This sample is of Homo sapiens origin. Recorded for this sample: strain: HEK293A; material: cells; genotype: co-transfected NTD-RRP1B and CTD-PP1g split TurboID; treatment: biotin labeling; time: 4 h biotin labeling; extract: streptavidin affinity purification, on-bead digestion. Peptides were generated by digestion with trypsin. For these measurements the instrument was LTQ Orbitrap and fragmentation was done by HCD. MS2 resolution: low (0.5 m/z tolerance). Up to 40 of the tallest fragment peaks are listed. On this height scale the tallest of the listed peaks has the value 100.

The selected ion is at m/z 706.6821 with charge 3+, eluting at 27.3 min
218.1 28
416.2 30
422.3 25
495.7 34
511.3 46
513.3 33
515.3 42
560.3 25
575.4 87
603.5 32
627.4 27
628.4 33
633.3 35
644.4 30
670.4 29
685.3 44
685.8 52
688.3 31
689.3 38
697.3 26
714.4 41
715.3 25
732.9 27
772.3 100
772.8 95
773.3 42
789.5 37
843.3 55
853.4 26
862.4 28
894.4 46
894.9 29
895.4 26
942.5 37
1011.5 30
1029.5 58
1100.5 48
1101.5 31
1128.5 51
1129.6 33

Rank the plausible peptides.
* TGVRQGDEVSVHYDPM[+15.9949]IAK: 0.99

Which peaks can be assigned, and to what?
y2 218.1, y5 575.4, y7 853.4, y8(2+) 495.7, b7 714.4, b8 843.3, b8(2+) 422.3, b9 942.5, b10 1029.5, b10(2+) 515.3, b11 1128.5, b12(2+) 633.3, b14(2+) 772.3, b16(2+) 894.4, b7-NH3 697.3, b10-H2O 1011.5, b11 13C 1129.6

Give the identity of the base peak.
For m/z 772.3, the assignment is b14(2+): the first 14 residues (TGVRQGDEVSVHYD), charge 2+.

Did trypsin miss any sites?
The number of missed sites is 1: after R4.

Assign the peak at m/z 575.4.
That's y5 at m/z 575.4, in other words the last 5 residues (PMIAK), charge 1+.

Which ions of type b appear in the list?
b7, b8, b9, b10, b11, b12, b14 and b16.